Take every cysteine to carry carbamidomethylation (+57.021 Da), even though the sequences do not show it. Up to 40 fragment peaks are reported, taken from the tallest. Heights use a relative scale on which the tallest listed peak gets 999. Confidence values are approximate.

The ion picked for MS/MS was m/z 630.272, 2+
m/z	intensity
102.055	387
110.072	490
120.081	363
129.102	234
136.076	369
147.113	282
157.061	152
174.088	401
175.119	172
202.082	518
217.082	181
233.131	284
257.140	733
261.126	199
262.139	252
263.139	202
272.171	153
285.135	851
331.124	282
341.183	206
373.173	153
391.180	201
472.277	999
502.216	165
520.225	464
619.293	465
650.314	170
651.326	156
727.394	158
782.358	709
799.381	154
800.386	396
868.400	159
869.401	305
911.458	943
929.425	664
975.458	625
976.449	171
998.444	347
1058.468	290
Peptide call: NSEFYVEEDK [high]
Modified residues: none; Molecular formula: C55H78N12O22; Monoisotopic mass: 1258.5354 Da; Measured neutral mass: 1258.529 Da; Residues whose order the peaks leave open: N1-S2
Interpreted peaks: 102.055 imm(E), 120.081 imm(F), 129.102 y1-H2O, 136.076 imm(Y), 147.113 y1, 174.088 a2, 202.082 b2, 262.139 y2, 331.124 b3, 373.173 y3-H2O, 391.180 y3, 502.216 y4-H2O, 520.225 y4, 619.293 y5, 782.358 y6, 929.425 y7, 1058.468 y8

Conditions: Digestion was done with trypsin. The spectra were recorded with HCD fragmentation.